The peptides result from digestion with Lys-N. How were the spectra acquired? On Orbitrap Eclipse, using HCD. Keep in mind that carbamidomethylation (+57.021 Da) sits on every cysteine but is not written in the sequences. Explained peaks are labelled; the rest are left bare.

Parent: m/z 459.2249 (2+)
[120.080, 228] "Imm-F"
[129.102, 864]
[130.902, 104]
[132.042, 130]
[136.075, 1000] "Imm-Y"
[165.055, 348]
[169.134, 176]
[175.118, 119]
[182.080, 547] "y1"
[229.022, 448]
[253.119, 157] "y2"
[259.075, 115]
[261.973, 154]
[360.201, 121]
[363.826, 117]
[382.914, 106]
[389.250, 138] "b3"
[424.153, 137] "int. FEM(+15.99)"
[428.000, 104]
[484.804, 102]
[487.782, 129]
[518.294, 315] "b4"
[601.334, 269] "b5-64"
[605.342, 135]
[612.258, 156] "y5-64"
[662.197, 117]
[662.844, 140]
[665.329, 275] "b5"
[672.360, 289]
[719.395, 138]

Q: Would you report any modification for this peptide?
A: Yes, modified as follows: oxidation on M5.

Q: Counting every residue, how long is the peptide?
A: The peptide is 7 residues long.

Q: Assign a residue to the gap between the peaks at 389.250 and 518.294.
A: gap=129.044; residue=glutamate (E); residue mass=129.043

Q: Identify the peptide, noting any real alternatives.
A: KLFEM(+15.99)AY
Assignment confidence: 0.99
Lower-ranked matches: n/a

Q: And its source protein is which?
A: Stress-70 protein, mitochondrial (HSPA9, P38646), residues 646 to 652.

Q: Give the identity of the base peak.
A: That's Imm-Y at m/z 136.075, in other words the immonium ion of tyrosine.